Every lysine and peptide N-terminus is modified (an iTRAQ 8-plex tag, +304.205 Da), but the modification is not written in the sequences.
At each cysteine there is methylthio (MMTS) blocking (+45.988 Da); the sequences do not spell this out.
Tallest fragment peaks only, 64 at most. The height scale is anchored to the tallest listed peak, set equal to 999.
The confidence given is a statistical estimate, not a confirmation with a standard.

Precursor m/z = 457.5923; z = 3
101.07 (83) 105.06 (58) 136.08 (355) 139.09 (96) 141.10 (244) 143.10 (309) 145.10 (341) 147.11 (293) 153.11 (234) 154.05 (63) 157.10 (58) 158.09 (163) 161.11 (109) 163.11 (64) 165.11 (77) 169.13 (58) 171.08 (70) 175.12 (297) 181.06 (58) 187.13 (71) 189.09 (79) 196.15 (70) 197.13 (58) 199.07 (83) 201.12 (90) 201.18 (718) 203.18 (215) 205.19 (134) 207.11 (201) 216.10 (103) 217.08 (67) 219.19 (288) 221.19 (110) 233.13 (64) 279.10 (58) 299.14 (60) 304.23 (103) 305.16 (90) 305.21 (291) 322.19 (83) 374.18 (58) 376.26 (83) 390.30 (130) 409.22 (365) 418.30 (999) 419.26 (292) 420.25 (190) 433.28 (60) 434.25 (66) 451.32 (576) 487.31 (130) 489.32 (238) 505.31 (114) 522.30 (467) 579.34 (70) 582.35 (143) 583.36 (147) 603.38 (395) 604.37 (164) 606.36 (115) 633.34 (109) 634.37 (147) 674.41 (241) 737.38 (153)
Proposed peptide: LSESQLSFR, 99%
Modified residues: only the fixed ones; Molecular formula: C53[13C]7H99N16[15N]O19; Error: +3.1 ppm; Cleavages seen: 6 of 8; Protein: RNA-binding protein 14 (RBM14, Q96PK6); Observed mass: 1369.755 Da
Explained peaks:
b1: 418.30
y4: 522.30
y3: 409.22
y1: 175.12
tag ion: 305.21
y1-NH3: 158.09
y6: 737.38
b3: 634.37
a1: 390.30
b2-H2O: 487.31
y5-NH3: 633.34
y2-NH3: 305.16
y2: 322.19
imm Q: 101.07

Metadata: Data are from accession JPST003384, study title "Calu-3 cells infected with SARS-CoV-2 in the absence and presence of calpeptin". In terms of species, the sample is from Homo sapiens. Conditions of this sample: strain: Calu-3; material: cells. Proteolysis was carried out with trypsin. Measurements were performed with TripleTOF 5600 as the instrument.